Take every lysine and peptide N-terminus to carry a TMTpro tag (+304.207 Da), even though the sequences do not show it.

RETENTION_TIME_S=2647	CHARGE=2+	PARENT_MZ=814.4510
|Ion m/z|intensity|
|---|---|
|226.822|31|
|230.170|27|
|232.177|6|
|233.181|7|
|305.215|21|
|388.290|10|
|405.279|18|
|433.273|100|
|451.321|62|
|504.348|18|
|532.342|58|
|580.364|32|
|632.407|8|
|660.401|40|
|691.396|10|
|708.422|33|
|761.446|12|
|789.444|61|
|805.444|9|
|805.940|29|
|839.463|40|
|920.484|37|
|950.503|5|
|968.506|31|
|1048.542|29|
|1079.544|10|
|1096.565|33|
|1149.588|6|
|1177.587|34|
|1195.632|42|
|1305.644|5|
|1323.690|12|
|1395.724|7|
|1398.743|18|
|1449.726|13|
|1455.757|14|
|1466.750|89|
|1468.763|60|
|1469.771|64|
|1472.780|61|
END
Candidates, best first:
1. QVQEMQEK: high
Modified residues: only the fixed ones
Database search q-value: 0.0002
Source protein: Pilus assembly protein PilO (pilO, Q6MPI8)
Position in protein: 65-72
Protein's organism: Bdellovibrio bacteriovorus
Interpreted peaks: 433.273 (b1), 451.321 (y1), 789.444 (b4), 532.342 (b2), 1195.632 (y7), 660.401 (b3), 839.463 (y4), 920.484 (b5), 1177.587 (b7), 708.422 (y3), 1096.565 (y6), 580.364 (y2), 968.506 (y5), 805.940 (precursor-17(2+)), 1048.542 (b6), 305.215 (whole tag), 504.348 (a2), 405.279 (a1), 761.446 (a4), 691.396 (y3-17), 1079.544 (y6-17), 805.444 (precursor-18(2+)), 632.407 (a3), 1149.588 (a7), 950.503 (y5-18)

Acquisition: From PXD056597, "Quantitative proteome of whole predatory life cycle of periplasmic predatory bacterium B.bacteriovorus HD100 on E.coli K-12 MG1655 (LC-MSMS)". The sample was taken from Bdellovibrio bacteriovorus HD100. Sample details: strain: HD100 and K-12 MG1655; material: cell pellet; genotype: wild type; medium: Ca/HEPES buffer. Digestion was done with trypsin. The peptides were measured on Orbitrap Fusion Lumos.